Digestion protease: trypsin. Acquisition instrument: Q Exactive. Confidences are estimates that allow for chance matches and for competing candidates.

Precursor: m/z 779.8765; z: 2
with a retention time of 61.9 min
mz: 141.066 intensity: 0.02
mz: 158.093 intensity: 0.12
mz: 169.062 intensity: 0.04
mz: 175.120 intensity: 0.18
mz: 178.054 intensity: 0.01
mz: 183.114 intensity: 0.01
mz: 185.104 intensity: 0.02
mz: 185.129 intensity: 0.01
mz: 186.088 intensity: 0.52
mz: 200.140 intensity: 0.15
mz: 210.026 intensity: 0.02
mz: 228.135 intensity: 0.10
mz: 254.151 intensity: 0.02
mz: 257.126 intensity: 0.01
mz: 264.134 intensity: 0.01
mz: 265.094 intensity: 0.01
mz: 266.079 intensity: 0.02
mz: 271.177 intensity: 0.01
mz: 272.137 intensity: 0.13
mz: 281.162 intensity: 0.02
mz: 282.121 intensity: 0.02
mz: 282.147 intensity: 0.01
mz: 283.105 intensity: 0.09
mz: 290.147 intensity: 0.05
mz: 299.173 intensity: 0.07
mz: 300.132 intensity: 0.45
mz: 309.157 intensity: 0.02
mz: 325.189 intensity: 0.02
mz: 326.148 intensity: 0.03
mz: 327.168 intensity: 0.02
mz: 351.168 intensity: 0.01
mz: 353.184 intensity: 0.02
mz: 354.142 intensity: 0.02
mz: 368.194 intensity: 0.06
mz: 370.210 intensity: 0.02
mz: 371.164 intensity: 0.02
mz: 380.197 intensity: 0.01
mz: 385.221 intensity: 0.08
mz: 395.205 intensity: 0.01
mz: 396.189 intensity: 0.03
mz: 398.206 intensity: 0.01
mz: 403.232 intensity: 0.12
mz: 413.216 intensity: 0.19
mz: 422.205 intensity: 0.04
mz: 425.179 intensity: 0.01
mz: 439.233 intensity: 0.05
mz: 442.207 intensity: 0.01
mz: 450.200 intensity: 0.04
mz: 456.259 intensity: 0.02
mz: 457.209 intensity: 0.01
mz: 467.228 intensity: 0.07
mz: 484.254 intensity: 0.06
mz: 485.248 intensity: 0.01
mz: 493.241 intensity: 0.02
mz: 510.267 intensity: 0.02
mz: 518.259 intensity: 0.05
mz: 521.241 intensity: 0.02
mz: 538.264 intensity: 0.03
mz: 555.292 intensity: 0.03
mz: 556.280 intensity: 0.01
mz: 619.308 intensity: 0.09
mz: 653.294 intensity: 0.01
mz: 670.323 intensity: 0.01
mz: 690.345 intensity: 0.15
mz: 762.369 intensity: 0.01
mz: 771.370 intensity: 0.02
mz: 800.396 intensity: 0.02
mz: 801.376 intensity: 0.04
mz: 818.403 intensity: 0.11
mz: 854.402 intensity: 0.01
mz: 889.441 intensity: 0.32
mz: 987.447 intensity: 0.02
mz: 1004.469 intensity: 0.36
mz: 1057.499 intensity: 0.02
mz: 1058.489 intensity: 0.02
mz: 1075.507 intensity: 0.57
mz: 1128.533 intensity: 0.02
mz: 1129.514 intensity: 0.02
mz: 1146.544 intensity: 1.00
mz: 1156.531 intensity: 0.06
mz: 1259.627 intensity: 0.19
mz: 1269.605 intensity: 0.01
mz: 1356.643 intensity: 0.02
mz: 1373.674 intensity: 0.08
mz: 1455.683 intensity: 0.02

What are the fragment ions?
175.120 → y1 +R
290.147 → y2 +D
403.232 → y3 +I
518.259 → y4 +D
619.308 → y5 +T
690.345 → y6 +A
818.403 → y7 +Q
889.441 → y8 +A
1004.469 → y9 +D
1075.507 → y10 +A
1146.544 → y11 +A
1259.627 → y12 +I
1373.674 → y13 +N
186.088 → b2 +NA
300.132 → b3 +N
413.216 → b4 +I
484.254 → b5 +A
555.292 → b6 +A
670.323 → b7 +D
1156.531 → b12
1269.605 → b13 +I
385.221 → y3-18
800.396 → y7-18
801.376 → y7-17
987.447 → y9-17
1057.499 → y10-18
1058.489 → y10-17
1128.533 → y11-18
1129.514 → y11-17
1356.643 → y13-17
169.062 → b2-17
282.121 → b3-18
283.105 → b3-17
395.205 → b4-18
396.189 → b4-17
467.228 → b5-17
653.294 → b7-17
158.093 → a2
272.137 → a3
456.259 → a5
771.370 → precursor-17^2
185.129 → int(IA)
200.140 → int(NI-28)
228.135 → int(NI)
299.173 → int(ANI)
370.210 → int(ANIA)

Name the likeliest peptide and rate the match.
NANIAADAQATDIDR
Estimated confidence: 0.99

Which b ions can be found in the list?
b2, b3, b4, b5, b6, b7, b12 and b13.

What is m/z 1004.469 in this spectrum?
m/z 1004.469 = y9; the last 9 residues (DAQATDIDR), charge 1+.

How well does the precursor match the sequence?
A theoretical m/z of 779.8764 puts the error at +0.1 ppm.